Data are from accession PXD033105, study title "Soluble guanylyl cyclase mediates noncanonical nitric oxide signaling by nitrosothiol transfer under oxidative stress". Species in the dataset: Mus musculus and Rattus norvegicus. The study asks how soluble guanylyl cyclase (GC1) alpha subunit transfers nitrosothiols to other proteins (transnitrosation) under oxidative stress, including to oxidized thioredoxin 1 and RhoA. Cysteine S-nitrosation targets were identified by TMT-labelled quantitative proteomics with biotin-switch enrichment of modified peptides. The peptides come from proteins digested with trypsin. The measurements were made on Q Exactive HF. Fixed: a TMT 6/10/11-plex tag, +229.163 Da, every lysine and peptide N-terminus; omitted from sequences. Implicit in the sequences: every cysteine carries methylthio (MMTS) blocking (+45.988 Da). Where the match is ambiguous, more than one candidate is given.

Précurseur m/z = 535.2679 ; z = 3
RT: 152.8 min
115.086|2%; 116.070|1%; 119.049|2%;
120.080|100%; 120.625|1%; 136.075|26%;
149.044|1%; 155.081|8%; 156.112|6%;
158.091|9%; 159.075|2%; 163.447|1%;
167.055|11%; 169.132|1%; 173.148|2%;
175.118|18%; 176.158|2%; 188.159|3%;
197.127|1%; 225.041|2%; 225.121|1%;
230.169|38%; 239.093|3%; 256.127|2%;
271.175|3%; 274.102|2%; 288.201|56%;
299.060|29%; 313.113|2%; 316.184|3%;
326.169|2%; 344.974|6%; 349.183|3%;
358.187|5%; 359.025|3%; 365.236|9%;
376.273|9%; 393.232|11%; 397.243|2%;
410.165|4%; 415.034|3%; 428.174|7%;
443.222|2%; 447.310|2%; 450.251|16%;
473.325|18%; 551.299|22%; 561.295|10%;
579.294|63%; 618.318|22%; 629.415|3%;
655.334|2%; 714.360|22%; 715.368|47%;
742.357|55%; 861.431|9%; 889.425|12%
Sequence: YGEYFPGTGDLR (99%)
Mods: only the fixed ones | Molecular formula: C71[13C]4H107N16[15N]O22 | Matched intensity: 82% | Bonds covered: 9 of 11 | Observed mass: 1602.782 Da | Order not shown by the fragments: T8-D10
Identified fragments: 120.080 = Imm-F; 136.075 = Imm-Y; 155.081 = internal PG; 158.091 = y1-NH3; 159.075 = internal GT; 175.118 = y1; 230.169 = cleaved tag; 256.127 = internal PGT; 271.175 = y2-NH3; 274.102 = internal TGD; 288.201 = y2; 349.183 = y7-H2O++; 358.187 = y7++; 365.236 = a1; 393.232 = b1; 428.174 = internal PGTGD; 443.222 = y4-NH3; 450.251 = b2; 551.299 = a3; 561.295 = y5; 579.294 = b3; 618.318 = y6; 714.360 = a4; 715.368 = y7; 742.357 = b4; 861.431 = a5; 889.425 = b5